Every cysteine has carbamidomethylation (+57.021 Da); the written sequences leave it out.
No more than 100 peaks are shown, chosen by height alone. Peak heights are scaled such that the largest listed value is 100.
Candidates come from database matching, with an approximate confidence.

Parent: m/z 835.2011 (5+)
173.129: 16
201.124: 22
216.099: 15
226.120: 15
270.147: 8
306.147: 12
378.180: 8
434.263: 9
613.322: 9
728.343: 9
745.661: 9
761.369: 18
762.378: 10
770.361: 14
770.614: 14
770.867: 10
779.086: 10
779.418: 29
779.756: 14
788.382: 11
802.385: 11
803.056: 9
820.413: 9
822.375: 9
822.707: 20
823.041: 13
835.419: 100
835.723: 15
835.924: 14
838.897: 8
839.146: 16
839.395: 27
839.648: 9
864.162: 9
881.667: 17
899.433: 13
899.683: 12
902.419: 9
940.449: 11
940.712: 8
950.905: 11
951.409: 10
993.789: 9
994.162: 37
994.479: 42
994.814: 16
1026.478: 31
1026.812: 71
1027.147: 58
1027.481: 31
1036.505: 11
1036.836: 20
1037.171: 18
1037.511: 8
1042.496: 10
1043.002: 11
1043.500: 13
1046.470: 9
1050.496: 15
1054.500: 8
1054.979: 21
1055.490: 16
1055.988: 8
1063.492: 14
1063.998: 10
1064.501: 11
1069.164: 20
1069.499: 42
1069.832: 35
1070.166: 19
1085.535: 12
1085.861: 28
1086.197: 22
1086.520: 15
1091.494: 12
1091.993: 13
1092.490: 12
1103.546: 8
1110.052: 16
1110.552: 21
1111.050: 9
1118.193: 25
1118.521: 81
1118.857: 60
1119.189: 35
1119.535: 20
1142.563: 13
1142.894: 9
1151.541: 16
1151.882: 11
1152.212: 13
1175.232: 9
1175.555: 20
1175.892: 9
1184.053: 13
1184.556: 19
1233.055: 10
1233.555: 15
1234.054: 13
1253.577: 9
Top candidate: LSSQYAAVFGAPGHALHPGEPALGEVEERCLS[Phospho]PDDSTVK, probable, 90%
Molecular formula: C178H276N49O63PS
Theoretical neutral mass: 4170.9358 Da
Precursor mass error: +8.0 ppm
Matched intensity: 47%
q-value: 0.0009
Observed mass: 4170.969 Da
Matched peaks:
434.263: y4+
761.369: y7+ +PDD
950.905: y16++
1091.494: y19++ +PAL
1233.055: y22++ +PGE
822.375: y22+++
1026.478: y28+++
1069.164: y30+++ +GA
1118.193: y31+++ +F
201.124: b2+ +LS
820.413: b8+
1042.496: y19-H3PO4++
1184.053: y22-H3PO4++
270.147: b3-H2O+
173.129: a2+
226.120: internal-GAP
306.147: internal-YAA
613.322: internal-PGHALH
762.378: y7+ M+1
822.707: y22+++ M+1
823.041: y22+++ M+2
951.409: y16++ M+1
1026.812: y28+++ M+1
1027.147: y28+++ M+2
1027.481: y28+++ M+3
1043.002: y19-H3PO4++ M+1
1043.500: y19-H3PO4++ M+2
1069.499: y30+++ M+1
1069.832: y30+++ M+2
1070.166: y30+++ M+3
1091.993: y19++ M+1
1092.490: y19++ M+2
1118.521: y31+++ M+1
1118.857: y31+++ M+2
1119.189: y31+++ M+3
1184.556: y22-H3PO4++ M+1
1233.555: y22++ M+1
1234.054: y22++ M+2

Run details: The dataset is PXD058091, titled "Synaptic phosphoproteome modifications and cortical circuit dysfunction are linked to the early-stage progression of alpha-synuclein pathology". Sample from Mus musculus. Sample details: strain: C57; material: sensorimotor cortex homogenate; treatment: alpha-synuclein preformed fibrils; time: 3 months post-injection; extract: phosphopeptide enrichment (PolyMAC). Cleaved with trypsin. Fragment spectra were generated by HCD and measured on Orbitrap Fusion Lumos.